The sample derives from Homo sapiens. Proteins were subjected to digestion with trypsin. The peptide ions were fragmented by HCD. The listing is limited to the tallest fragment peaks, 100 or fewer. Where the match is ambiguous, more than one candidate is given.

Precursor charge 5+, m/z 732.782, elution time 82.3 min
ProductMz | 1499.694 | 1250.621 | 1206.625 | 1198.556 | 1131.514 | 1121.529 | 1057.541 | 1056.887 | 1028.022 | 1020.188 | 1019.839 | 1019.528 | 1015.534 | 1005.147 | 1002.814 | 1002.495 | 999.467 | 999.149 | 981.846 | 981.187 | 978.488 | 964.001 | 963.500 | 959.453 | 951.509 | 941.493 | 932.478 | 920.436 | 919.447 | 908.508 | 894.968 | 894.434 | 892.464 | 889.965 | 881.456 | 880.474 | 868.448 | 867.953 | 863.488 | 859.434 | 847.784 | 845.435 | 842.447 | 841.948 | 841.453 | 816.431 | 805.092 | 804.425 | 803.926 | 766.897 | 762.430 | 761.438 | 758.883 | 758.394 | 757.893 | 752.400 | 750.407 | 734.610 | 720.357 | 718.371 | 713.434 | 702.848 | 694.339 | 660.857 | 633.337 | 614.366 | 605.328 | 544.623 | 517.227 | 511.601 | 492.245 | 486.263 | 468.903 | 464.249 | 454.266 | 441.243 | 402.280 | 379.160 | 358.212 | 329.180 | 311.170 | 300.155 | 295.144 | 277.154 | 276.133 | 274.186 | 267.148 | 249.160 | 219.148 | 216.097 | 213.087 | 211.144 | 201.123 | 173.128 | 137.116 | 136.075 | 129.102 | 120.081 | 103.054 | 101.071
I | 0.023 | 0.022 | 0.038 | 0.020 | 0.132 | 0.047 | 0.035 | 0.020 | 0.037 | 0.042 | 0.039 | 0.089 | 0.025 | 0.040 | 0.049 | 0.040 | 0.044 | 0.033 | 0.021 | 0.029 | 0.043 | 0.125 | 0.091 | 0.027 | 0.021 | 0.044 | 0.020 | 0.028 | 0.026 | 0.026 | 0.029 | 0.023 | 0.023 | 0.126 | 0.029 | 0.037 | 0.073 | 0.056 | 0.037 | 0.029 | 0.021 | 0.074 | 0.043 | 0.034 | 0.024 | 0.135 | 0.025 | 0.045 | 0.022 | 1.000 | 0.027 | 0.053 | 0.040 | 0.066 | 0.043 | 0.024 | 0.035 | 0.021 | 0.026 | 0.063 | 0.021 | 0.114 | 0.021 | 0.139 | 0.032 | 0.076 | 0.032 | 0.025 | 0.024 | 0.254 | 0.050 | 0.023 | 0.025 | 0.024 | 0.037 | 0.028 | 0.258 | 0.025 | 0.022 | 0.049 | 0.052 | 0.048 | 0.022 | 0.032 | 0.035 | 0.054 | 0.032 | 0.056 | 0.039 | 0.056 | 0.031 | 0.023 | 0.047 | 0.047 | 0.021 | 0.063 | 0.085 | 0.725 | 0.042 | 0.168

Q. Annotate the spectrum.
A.
y3: 402.28
y5: 614.37
y7 2+: 454.27
y11 2+: 660.86
y12 2+: 718.37
y13 2+: 766.90
y13 3+: 511.60
y14 2+: 816.43
y14 3+: 544.62
y15 2+: 889.97
y16 2+: 963.50
y20 3+: 804.43
y27 3+: 1056.89
b2: 201.12
b3: 329.18
b4: 492.25
b5: 605.33
b6: 720.36
b14 2+: 803.93
b15 2+: 867.95
b16 2+: 941.49
y1-H2O: 129.10
y13-H2O 2+: 757.89
y15-NH3 2+: 881.46
b3-H2O: 311.17
b15-NH3 2+: 859.43
b16-H2O 2+: 932.48
a2: 173.13
a4: 464.25
int. PL: 211.14
int. PD: 213.09
int. SQ: 216.10
int. YL-CO: 249.16
int. FF-CO: 267.15
int. FQ: 276.13
int. YL: 277.15
int. FF: 295.14
int. DAL: 300.16
int. PLF: 358.21
int. SQY: 379.16
int. PLFQF: 633.34
Imm-Q: 101.07
Imm-F: 120.08
Imm-Y: 136.08
y13-H2O 2+ isotope: 758.39
b15 2+ isotope: 868.45
y16 2+ isotope: 964.00

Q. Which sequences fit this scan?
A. LSQYLDSSQVKPLFQFFVPDALNDRHPDVRK
Est. probability: 99%

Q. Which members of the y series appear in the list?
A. y3, y5, y7, y11, y12, y13, y14, y15, y16, y20 and y27.

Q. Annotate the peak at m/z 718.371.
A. What appears at m/z 718.371 is y12 2+, namely the last 12 residues (DALNDRHPDVRK), charge 2+.

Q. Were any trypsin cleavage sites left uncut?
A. 2 in total, after R25 and R30.